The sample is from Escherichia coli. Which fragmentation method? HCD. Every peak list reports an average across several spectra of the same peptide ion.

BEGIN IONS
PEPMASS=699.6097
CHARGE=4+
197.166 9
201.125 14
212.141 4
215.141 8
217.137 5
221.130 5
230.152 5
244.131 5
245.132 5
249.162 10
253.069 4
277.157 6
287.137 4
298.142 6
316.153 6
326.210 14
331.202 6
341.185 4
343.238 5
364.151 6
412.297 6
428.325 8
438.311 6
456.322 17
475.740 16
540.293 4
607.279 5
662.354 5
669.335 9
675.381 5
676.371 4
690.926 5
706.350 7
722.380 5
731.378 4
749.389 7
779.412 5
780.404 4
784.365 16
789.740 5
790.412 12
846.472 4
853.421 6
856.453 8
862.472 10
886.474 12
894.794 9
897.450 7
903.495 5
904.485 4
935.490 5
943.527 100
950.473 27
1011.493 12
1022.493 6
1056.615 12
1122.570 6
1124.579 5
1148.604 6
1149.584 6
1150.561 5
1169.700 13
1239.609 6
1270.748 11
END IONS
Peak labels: 540.293 = y4 | 669.335 = y5 +E | 784.365 = y6 +D | 897.450 = y7 +I | 1011.493 = y8 +N | 1124.579 = y9 +I | 1239.609 = y10 +D | 789.740 = y20^3 | 856.453 = y22^3 +SL | 894.794 = y23^3 +D | 316.153 = b3 +IDS | 943.527 = b9 | 722.380 = b13^2 | 298.142 = b3-H2O | 201.125 = a2
Top candidate: IDSLTAVSRQDEKLDINIDEEVHR
ID confidence: 0.99
Mods: none; Formula: C117H195N35O44; Calculated mass: 2794.4097 Da; Bonds covered: 13 of 23; Residues whose order the peaks leave open: T5-R9, Q10-K13, E21-R24